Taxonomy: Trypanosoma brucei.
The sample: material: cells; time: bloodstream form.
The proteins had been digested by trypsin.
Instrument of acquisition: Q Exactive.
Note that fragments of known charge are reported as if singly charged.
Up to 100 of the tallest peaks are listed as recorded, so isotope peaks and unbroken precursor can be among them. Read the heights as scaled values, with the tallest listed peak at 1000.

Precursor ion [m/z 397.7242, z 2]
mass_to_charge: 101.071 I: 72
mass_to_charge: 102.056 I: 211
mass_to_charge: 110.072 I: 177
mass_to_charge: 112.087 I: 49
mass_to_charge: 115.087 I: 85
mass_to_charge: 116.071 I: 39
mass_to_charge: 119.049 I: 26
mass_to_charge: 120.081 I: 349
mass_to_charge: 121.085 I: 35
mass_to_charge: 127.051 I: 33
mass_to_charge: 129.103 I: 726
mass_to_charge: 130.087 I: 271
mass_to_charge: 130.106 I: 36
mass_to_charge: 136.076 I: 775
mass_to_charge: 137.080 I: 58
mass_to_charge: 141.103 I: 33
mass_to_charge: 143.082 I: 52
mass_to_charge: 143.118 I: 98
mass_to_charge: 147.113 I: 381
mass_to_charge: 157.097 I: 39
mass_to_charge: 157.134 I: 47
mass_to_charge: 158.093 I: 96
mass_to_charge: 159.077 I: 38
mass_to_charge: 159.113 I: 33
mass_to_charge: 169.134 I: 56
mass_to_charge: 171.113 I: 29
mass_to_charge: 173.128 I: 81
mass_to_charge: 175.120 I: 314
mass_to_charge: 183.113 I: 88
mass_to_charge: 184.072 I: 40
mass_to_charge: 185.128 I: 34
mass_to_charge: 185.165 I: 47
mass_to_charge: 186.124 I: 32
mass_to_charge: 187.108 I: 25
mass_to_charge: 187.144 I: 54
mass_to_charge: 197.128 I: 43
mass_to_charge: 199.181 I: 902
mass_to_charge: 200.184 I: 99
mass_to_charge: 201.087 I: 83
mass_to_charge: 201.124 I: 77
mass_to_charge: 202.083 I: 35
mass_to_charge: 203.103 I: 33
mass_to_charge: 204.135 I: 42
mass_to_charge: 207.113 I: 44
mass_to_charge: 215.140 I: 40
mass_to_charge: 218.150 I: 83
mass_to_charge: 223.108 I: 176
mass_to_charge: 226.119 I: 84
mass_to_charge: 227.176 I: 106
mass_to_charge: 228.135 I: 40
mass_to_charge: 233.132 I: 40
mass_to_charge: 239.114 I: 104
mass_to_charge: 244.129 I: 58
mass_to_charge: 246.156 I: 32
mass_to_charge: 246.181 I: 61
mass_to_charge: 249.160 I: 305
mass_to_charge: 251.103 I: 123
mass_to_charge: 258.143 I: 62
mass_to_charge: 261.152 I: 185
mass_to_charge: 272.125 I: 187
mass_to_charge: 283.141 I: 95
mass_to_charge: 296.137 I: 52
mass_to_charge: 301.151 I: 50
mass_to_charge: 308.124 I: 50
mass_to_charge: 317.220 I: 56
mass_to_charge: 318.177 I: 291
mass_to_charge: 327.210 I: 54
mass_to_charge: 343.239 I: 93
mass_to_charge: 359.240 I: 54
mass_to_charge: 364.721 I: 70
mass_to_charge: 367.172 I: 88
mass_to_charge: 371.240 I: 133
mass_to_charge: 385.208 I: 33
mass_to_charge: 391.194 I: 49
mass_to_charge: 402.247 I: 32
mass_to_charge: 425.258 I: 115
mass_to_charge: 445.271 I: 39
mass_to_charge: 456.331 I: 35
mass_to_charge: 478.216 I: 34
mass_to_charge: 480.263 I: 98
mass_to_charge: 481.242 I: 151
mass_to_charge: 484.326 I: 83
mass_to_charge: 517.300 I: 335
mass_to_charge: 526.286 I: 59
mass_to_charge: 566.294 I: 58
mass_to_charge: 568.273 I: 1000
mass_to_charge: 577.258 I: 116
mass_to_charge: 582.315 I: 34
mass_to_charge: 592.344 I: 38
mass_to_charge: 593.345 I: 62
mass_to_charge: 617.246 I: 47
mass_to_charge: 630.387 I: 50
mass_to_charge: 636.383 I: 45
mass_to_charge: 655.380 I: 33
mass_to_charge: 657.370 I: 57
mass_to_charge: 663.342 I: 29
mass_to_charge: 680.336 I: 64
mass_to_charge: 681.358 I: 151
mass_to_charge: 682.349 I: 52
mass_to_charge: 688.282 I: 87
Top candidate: LISYGNK [99%]
Modified residues: none | Chemical formula: C36H59N9O11 | Bond coverage: 5 of 6 | Organism: Trypanosoma brucei | Neutral mass: 793.434 Da | Order not fixed by the main ion series: G5-N6
Assigned peaks: 568.273 [y5] | 199.181 [a2] | 136.076 [Y immonium] | 129.103 [y1-H2O] | 147.113 [y1] | 318.177 [y3] | 130.087 [y1-NH3] | 481.242 [y4] | 681.358 [y6] | 227.176 [b2] | 200.184 [a2 M+1] | 244.129 [y2-NH3] | 137.080 [Y immonium M+1] | 301.151 [y3-NH3] | 308.124 [internal SYG] | 130.106 [y1-H2O M+1] | 663.342 [y6-H2O]